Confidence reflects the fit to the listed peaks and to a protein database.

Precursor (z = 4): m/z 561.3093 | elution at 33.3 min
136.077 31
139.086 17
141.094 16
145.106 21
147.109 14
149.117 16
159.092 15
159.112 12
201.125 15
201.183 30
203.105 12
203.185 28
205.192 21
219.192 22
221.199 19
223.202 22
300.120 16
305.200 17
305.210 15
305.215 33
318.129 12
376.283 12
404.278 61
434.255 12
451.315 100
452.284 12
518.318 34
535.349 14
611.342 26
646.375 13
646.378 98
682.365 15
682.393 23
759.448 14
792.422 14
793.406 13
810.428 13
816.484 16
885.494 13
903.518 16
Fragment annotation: {"whole tag": 305.210, "TES internal": 318.129, "a1": 376.283, "b1": 404.278, "y1": 451.315, "b2": 518.318, "y2": 611.342, "b3": 646.378, "y3": 682.393, "b4": 759.448, "y4-NH3": 793.406, "y4": 810.428, "b5": 816.484, "b6-H2O": 885.494, "b6": 903.518}
First choice: (+304.21)-VNQIGSVTESIQAC(+57.02)K(+304.21)
Match probability: 50%
Also possible: (+304.21)-VNQIGSVTESLQAC(+57.02)K(+304.21) [50%]
These differ only by I and L, which have the same mass.

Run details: The sample originates from Felis catus. Digest: trypsin. Source instrument: TripleTOF 5600.